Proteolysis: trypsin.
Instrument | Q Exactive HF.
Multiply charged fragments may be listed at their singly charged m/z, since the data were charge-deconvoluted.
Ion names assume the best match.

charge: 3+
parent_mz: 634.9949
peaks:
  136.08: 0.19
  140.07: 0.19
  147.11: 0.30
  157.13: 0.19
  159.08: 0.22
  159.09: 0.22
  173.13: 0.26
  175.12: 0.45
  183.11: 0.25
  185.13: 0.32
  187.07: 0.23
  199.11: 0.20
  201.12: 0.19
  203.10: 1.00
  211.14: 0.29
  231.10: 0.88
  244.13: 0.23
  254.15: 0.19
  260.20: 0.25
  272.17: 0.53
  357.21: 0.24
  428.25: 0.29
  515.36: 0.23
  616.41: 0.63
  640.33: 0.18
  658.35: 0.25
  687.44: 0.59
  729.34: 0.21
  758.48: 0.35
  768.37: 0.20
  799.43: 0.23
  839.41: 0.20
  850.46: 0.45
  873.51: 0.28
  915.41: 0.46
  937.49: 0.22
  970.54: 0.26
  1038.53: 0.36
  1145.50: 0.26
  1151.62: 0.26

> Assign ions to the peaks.
147.11 y1
260.20 y2
515.36 y5
616.41 y6
687.44 y7
758.48 y8
873.51 y9
231.10 b2
1145.50 b11
428.25 y9-H2O++
640.33 b6-H2O
203.10 a2
157.13 int. AL-CO
159.08 int. EG-CO
185.13 int. AL
187.07 int. EG
244.13 int. DK
357.21 int. LDK

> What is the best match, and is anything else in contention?
1. TELDKAEGDADAATAALIK | 99%

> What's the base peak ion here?
The ion at m/z 203.10 is a2, corresponding to the first 2 residues (TE), charge 1+, minus CO.

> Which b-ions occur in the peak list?
b2 and b11.

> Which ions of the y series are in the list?
y1, y2, y5, y6, y7, y8 and y9.